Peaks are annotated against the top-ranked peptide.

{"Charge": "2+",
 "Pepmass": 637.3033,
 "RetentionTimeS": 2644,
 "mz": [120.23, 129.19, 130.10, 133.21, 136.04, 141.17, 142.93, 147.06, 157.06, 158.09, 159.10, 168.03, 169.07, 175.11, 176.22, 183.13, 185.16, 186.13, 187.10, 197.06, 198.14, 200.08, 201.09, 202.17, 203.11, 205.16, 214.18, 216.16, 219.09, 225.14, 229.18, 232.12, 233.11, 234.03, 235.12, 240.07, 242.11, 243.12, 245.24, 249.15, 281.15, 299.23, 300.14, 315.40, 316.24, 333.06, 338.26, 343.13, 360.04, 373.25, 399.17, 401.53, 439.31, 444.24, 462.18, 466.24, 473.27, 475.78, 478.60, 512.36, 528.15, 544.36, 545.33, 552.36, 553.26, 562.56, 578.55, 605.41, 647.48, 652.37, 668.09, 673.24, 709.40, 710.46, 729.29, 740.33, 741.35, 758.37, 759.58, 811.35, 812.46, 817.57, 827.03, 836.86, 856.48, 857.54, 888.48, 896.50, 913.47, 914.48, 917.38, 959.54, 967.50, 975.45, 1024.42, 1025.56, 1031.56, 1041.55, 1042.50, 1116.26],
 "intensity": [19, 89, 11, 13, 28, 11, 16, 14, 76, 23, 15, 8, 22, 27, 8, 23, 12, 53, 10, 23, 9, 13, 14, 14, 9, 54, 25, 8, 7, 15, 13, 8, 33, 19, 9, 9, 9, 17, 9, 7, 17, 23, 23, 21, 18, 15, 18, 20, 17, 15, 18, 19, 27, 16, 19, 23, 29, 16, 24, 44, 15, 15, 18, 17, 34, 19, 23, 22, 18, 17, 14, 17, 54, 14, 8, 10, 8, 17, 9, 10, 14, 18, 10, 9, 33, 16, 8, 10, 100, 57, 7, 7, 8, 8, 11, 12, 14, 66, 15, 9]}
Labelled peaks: F immonium (120.23), Y immonium (136.04), y1-H2O (157.06), y1 (175.11), a2 (205.16), b2 (233.11), y2 (338.26), b3-H2O (343.13), y3 (439.31), y4 (553.26), y5 (652.37), y6 (709.40), y6 M+1 (710.46), y7 (856.48), y7 M+1 (857.54), y8-NH3 (896.50), y8 (913.47), y8 M+1 (914.48), y9 (1041.55), y9 M+1 (1042.50)
Suggested sequence: TMQGFGVNTYR
Confidence: near certain
Mods: none | Formula: C55H84N16O17S | Calculated mass: 1272.5921 Da | Bond coverage: 9 of 10 | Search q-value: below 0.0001 | Residues the ladder does not order: T1-M2

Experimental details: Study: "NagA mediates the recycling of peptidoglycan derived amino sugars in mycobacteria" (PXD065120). This sample is of Mycolicibacterium smegmatis origin. Sample details: material: whole cells; medium: Middlebrook 7H9; time: mid-exponential phase (OD600 0.8); genotype: wild type. Proteins were proteolysed with trypsin. The measurements were made on Orbitrap Fusion. Fragments were measured at unit resolution, so match them within 0.5 m/z.